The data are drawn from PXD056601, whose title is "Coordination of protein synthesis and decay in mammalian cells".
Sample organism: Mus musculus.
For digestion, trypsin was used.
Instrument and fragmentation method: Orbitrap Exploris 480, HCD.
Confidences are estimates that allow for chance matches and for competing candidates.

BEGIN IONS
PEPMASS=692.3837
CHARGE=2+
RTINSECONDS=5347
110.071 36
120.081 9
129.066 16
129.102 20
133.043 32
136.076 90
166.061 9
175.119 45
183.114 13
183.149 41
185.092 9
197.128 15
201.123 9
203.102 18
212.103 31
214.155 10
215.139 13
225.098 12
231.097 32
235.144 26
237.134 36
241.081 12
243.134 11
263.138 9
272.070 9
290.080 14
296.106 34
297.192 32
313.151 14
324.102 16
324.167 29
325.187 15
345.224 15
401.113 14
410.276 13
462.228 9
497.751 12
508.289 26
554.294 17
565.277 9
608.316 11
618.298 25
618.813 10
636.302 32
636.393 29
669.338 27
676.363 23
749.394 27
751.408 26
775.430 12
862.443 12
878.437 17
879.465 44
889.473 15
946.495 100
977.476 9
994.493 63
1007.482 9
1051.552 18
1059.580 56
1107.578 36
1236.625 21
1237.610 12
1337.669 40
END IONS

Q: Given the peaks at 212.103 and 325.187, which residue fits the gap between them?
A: Observed difference: 113.084. Matching residue: leucine or isoleucine (L/I). Residue mass: 113.084.

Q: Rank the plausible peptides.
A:
#1 GGPILGNVTISAER: 0.99

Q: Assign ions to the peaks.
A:
175.119: y1
212.103: b3
297.192: a4
325.187: b4
462.228: y4
676.363: y6
775.430: y7
889.473: y8
946.495: y9
1059.580: y10
Likely co-fragmented peptide: VHSPSGALEEC[Carbamidomethyl]YVTEIDQDKYAVR, 4+, precursor 692.33. Ions: b2 237.134, b3 324.167, y3 345.224, y4 508.289, b6 565.277, b8 749.394, y6 751.408, b9 878.437, y7 879.465, y8 994.493, b10 1007.482, y9 1107.578, y10 1236.625, y11 1337.669